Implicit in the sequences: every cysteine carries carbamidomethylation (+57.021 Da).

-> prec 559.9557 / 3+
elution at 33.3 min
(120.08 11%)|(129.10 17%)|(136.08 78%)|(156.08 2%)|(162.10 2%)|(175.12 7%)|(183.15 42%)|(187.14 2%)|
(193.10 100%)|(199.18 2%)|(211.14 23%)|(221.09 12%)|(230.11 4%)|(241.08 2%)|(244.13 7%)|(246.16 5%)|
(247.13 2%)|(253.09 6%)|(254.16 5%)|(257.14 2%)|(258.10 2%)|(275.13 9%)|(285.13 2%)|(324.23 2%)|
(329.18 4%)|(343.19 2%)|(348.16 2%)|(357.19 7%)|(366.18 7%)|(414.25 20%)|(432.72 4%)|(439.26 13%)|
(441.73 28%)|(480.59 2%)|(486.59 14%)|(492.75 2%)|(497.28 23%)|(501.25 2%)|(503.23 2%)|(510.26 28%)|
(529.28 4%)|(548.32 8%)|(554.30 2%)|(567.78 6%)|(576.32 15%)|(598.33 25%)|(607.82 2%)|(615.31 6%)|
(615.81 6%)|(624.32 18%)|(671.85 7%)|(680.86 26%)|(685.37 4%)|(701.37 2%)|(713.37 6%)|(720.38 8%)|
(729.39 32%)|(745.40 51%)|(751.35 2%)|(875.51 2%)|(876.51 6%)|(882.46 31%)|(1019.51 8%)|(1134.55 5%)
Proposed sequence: GYPLLDHHFTPRPGA (99%)
Molecular formula: C78H112N22O20
Precursor mass error: +1.8 ppm
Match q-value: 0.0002
From protein: Soluble lytic murein transglycosylase SdpA (sdpA, A0A0H3C7P1)
Location: 512-526
Cleavage: one end was not made by the enzyme
Residues whose order the peaks leave open: G1-Y2, P11-R12, P13-A15
Explained peaks:
244.13 → y3
497.28 → y5
598.33 → y6
745.40 → y7
882.46 → y8
441.73 → y8^2
1019.51 → y9
510.26 → y9^2
1134.55 → y10
567.78 → y10^2
624.32 → y11^2
680.86 → y12^2
729.39 → y13^2
486.59 → y13^3
221.09 → b2
432.72 → y8-H2O^2
501.25 → y9-H2O^2
615.31 → y11-H2O^2
671.85 → y12-H2O^2
720.38 → y13-H2O^2
193.10 → a2
183.15 → int. PL-CO
211.14 → int. PL
247.13 → int. HH-CO
253.09 → int. DH
254.16 → int. PR
257.14 → int. HF-CO
275.13 → int. HH
285.13 → int. HF
324.23 → int. PLL
366.18 → int. LDH
439.26 → int. PLLD
503.23 → int. LDHH
576.32 → int. PLLDH
713.37 → int. PLLDHH
120.08 → imm(F)
136.08 → imm(Y)
615.81 → y11-H2O^2 isotope

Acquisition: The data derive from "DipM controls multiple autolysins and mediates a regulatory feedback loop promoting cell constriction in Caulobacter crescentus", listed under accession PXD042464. Material from Caulobacter vibrioides was analysed. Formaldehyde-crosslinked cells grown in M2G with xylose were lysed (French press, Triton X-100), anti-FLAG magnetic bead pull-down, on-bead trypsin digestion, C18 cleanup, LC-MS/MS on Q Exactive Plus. Experimental condition: strain: NA1000 derivative; material: cells; extract: anti-FLAG co-immunoprecipitation after formaldehyde crosslinking. Digestion: trypsin. Run on Q Exactive Plus, fragmented with HCD.